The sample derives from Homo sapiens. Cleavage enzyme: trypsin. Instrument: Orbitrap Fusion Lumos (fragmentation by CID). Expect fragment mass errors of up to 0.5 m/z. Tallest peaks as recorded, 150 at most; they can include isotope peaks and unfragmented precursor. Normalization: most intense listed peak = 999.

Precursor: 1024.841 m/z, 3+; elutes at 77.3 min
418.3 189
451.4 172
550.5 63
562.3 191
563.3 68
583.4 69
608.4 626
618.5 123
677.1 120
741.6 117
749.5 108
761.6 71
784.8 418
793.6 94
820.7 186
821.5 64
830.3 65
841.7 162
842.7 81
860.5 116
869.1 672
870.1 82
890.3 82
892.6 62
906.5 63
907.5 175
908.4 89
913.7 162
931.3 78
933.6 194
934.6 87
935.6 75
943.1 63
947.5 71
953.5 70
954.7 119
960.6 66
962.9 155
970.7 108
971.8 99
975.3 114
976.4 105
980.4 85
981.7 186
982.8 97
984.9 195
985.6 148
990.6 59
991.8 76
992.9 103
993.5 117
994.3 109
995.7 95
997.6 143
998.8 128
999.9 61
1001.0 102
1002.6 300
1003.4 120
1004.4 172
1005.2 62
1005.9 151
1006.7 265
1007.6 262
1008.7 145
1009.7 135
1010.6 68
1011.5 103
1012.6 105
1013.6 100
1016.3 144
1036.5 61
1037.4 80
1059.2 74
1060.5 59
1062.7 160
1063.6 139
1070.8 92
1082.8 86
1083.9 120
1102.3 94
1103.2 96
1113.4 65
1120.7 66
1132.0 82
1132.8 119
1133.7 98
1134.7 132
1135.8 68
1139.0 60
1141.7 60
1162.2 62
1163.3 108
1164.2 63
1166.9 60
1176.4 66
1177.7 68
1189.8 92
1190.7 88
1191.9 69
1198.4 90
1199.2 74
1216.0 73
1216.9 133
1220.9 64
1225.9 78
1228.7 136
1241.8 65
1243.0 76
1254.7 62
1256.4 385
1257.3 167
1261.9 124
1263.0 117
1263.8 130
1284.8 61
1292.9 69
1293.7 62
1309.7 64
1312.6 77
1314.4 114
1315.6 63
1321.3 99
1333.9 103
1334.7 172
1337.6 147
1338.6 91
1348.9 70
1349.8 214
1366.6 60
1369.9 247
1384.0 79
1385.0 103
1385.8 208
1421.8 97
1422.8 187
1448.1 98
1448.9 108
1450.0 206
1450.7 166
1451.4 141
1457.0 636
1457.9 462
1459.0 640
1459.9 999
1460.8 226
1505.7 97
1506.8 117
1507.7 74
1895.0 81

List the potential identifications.
[+304.2071]-ALEMAIEAGAEDVK[+304.2071]ETEDEEER
Conf.: confident, 99%

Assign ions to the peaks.
562.3  y_4
907.5  y_7
1036.5  y_8
784.8  y_10^2+
906.5  y_12^2+
970.7  y_14^2+
1070.8  y_16^2+
1292.9  y_20^2+
618.5  b_3
749.5  b_4
820.7  b_5
933.6  b_6
1062.7  b_7
1261.9  b_10
1505.7  b_12
1083.9  b_15^2+
1256.4  b_18^2+
1450.0  b_21^2+
1450.7  y_9-H2O
563.3  y_4 isotope
821.5  b_5 isotope
908.4  y_7 isotope
934.6  b_6 isotope
1263.0  b_10 isotope

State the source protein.
Translational activator of cytochrome c oxidase 1 (TACO1, Q9BSH4), residues 206 to 227.

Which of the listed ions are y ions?
y4, y7, y8, y10, y12, y14, y16 and y20.

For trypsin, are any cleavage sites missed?
The number of missed sites is 1: after K14.